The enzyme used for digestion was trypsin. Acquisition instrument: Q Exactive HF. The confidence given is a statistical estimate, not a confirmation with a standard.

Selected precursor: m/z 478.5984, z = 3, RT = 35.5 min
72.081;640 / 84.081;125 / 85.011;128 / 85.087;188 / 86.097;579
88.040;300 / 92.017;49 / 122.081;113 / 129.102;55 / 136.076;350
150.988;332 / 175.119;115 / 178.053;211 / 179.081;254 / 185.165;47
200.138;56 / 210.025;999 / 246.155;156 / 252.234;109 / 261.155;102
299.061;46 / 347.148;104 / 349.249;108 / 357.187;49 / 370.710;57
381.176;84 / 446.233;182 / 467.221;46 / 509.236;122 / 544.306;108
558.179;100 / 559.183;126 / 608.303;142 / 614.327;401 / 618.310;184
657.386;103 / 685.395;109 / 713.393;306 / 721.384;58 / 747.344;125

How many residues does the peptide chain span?
13 residues in total.

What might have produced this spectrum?
RAEISGVLVQSM[Oxidation]K, confident

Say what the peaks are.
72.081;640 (imm V) / 84.081;125 (imm K-NH3) / 85.011;128 (none) / 85.087;188 (none) / 86.097;579 (imm L/I)
88.040;300 (none) / 92.017;49 (none) / 122.081;113 (none) / 129.102;55 (y1-H2O) / 136.076;350 (none)
150.988;332 (none) / 175.119;115 (none) / 178.053;211 (none) / 179.081;254 (none) / 185.165;47 (none)
200.138;56 (none) / 210.025;999 (none) / 246.155;156 (none) / 252.234;109 (none) / 261.155;102 (none)
299.061;46 (none) / 347.148;104 (none) / 349.249;108 (none) / 357.187;49 (b3) / 370.710;57 (none)
381.176;84 (y3) / 446.233;182 (none) / 467.221;46 (none) / 509.236;122 (y4) / 544.306;108 (y5-CH4SO)
558.179;100 (none) / 559.183;126 (none) / 608.303;142 (y5) / 614.327;401 (b6) / 618.310;184 (none)
657.386;103 (y6-CH4SO) / 685.395;109 (a7) / 713.393;306 (b7) / 721.384;58 (y6) / 747.344;125 (none)

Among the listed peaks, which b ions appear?
b3, b6 and b7.

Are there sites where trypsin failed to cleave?
Cleavage was missed after R1, for a total of 1.

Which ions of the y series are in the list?
y3, y4, y5 and y6.

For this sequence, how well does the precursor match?
The theoretical value, m/z 478.5975, yields a relative error of +1.8 ppm.